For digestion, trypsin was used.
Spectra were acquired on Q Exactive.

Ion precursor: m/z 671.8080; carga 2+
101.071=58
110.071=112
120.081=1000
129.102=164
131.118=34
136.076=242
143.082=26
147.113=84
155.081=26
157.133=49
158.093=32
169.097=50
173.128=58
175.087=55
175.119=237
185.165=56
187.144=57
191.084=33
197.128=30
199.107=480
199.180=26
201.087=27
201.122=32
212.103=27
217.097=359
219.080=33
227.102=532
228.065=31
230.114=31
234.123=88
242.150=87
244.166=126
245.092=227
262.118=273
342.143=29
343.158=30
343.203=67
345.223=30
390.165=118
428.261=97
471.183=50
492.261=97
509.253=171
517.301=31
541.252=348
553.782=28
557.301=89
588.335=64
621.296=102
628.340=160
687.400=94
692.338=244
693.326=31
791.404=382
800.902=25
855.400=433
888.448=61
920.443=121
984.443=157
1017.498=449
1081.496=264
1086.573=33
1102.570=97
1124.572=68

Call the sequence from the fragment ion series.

For the precursor at m/z 671.8080 in charge state 2+, the neutral mass is 1341.601 Da.

y ladder, starting at 19.018 for water plus a proton, read from the C-terminus:
y1 175.119: +156.101 = R
y3 345.223: +170.104 = possibly A + V, or G + L/I (order not shown)
y4 492.261: +147.038 = M(+15.99)
y5 621.296: +129.035 = E
y6 692.338: +71.042 = A
y7 855.400: +163.062 = Y
y8 984.443: +129.043 = E
y9 1081.496: +97.053 = P
Difference between MH+ and the last y ion: 261.11 = possibly F + N (order not shown)

Combined: [261.11]PEYAEM[Oxidation][170.104]R. These steps give only the mass of each gap.

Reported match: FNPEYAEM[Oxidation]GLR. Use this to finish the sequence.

The gap of 261.11 is FN, calculated 261.111.
The gap of 170.104 is GL, calculated 170.106.
Peptide mass: 1341.602 Da (calculated).

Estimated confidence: 0.99
Assignments:
* 120.08 = F immonium
* 136.08 = Y immonium
* 158.09 = y1-NH3
* 175.12 = y1
* 199.11 = int. PE-CO
* 201.09 = int. AE
* 212.10 = int. NP
* 227.10 = int. PE
* 234.12 = a2
* 245.09 = b2-NH3
* 262.12 = b2
* 342.14 = b3-NH3
* 345.22 = y3
* 390.17 = int. PEY
* 428.26 = y4-CH4SO
* 471.18 = b4-NH3
* 492.26 = y4
* 509.25 = y9-CH4SO++
* 541.25 = y9++
* 557.30 = y5-CH4SO
* 621.30 = y5
* 628.34 = y6-CH4SO
* 692.34 = y6
* 791.40 = y7-CH4SO
* 855.40 = y7
* 920.44 = y8-CH4SO
* 984.44 = y8
* 1017.50 = y9-CH4SO
* 1081.50 = y9
Further peaks fit a co-eluting peptide: AAIGDQVVAGDVVK [z=2] - b2 143.08, y1 147.11, y5 517.30, y6 588.34, y7 687.40, y11 1086.57